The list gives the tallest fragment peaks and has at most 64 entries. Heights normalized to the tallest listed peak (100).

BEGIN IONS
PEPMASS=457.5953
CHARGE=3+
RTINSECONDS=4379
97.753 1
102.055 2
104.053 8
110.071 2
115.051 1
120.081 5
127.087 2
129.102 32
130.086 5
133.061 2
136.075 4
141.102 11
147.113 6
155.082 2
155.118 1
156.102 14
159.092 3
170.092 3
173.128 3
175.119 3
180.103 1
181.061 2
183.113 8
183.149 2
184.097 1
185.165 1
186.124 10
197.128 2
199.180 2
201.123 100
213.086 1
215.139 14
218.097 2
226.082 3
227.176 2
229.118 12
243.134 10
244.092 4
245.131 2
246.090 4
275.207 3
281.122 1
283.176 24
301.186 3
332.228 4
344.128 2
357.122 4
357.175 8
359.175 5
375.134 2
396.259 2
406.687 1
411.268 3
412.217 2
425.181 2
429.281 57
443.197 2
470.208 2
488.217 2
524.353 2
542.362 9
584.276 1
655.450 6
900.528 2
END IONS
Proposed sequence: DILENMIIPGKK
Posterior probability: 0.99
Chemical formula: C61H107N15O18S | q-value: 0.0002 | Taxon: Priestia megaterium
Peak annotations: 102.055 E immonium | 104.053 M immonium | 127.087 int PG-CO | 129.102 y1-H2O | 130.086 y1-NH3 | 147.113 y1 | 155.082 int PG | 186.124 int GK | 199.180 int IL-CO | 201.123 a2 | 215.139 int LE-CO | 218.097 int NM-CO | 226.082 int EN-H2O | 227.176 int IL | 229.118 b2 | 243.134 int LE | 244.092 int EN | 245.131 int MI | 246.090 int NM | 275.207 y2 | 283.176 int PGK | 332.228 y3 | 357.122 int ENM-H2O | 357.175 int LEN | 359.175 int NMI | 375.134 int ENM | 396.259 int IPGK | 411.268 y4-H2O | 429.281 y4 | 488.217 int LENM | 542.362 y5 | 655.450 y6 | 900.528 y8

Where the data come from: Sample: Priestia megaterium NBRC 15308 = ATCC 14581. Sample conditions: strain: NBRC 15308 (ATCC 14581). Digestion: trypsin. Spectra from Q Exactive.